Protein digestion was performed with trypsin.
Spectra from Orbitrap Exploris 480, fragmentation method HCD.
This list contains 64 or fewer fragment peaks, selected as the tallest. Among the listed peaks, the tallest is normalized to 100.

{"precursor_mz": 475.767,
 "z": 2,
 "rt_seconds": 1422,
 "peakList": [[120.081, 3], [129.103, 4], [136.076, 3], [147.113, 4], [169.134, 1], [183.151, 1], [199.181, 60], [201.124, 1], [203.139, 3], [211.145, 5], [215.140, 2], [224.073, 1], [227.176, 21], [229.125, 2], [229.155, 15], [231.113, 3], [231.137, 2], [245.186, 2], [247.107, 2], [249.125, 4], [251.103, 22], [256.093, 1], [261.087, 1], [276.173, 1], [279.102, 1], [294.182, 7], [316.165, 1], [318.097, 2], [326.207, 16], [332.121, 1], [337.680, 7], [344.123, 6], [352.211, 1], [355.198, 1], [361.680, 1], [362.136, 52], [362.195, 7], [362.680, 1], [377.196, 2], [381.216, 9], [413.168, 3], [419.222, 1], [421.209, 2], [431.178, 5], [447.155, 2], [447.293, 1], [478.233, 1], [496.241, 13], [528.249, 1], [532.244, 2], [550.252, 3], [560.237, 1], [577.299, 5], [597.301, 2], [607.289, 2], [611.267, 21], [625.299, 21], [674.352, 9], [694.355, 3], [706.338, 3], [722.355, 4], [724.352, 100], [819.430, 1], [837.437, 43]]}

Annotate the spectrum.
m/z 147.11: y1 +K
m/z 294.18: y2 +F
m/z 381.22: y3 +S
m/z 496.24: y4 +D
m/z 611.27: y5 +D
m/z 724.35: y6 +L
m/z 362.68: y6 2+
m/z 837.44: y7 +L
m/z 419.22: y7 2+
m/z 227.18: b2 +IL
m/z 129.10: y1-H2O
m/z 276.17: y2-H2O
m/z 478.23: y4-H2O
m/z 706.34: y6-H2O
m/z 819.43: y7-H2O
m/z 199.18: a2
m/z 431.18: int. LDDS
m/z 120.08: Imm-F

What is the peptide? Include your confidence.
#1 ILLDDSFK (0.90)

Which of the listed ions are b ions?
b2.

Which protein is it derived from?
NADH-quinone oxidoreductase subunit C (SAMN02745219_02981, A0A1M6KVJ9, Desulfofundulus thermosubterraneus), residues 130 to 137.

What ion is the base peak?
At m/z 724.352: y6, corresponding to the last 6 residues (LDDSFK), charge 1+.

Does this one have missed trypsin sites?
It has none.